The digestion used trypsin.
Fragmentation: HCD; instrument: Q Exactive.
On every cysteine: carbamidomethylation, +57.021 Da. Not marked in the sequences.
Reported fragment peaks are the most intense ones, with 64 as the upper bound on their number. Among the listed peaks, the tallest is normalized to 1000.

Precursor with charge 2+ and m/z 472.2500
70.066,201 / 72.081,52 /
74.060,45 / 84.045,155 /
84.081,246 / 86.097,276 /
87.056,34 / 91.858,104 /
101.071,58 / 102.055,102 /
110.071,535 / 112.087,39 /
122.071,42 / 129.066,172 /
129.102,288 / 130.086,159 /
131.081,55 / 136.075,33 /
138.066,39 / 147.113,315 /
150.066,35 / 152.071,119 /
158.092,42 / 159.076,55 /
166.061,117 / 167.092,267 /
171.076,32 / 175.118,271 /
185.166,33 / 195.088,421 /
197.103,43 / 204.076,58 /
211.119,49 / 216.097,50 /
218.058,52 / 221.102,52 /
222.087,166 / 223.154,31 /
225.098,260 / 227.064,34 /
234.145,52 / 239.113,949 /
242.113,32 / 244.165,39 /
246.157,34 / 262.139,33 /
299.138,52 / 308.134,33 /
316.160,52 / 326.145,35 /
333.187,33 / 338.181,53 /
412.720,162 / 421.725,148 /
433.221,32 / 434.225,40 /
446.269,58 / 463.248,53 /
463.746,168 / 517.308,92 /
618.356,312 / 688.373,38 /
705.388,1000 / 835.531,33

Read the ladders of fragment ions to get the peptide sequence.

Converting the precursor at m/z 472.2500 (2+) to neutral mass gives 942.485 Da.

We read the y series from the C-terminus, starting from water plus a proton (19.018):
y1 175.118: +156.100 = R
y2 246.157: +71.039 = A
y3 333.187: +87.030 = S
y4 446.269: +113.082 = L/I
y5 517.308: +71.039 = A
y6 618.356: +101.048 = T
y7 705.388: +87.032 = S
Delta mass, final y ion to intact peptide (MH+): 238.10 = possibly H + T (order not shown)

Series: b; read from: N-terminus; start: a proton (1.007):
b2 239.113: +238.106 = possibly H + T (order not shown)
b3 326.145: +87.032 = S

Result: <gap 238.106>STALSAR, incomplete where a mass is shown. L stands for leucine or isoleucine, which have the same mass.

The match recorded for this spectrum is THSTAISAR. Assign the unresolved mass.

The gap of 238.106 is TH, calculated 238.107.
The whole peptide comes to 942.488 Da, against 942.485 measured.

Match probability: 0.99
Fragment matches: y7 (705.388) | b2 (239.113) | immonium H (110.071) | y6 (618.356) | immonium L/I (86.097) | y1 (175.118) | int(HS) (225.098) | y8-H2O++ (412.720) | y8++ (421.725) | y5 (517.308) | y4 (446.269) | int(SA-CO) (131.081) | int(SA) (159.076) | precursor-H2O++ (463.248) | b2-H2O (221.102) | y3-NH3 (316.160) | a2 (211.119) | a1 (74.060) | int(HS-CO) (197.103) | y1-NH3 (158.092) | immonium R-NH3 (112.087) | b3 (326.145) | y2 (246.157) | y3 (333.187) | b3-H2O (308.134)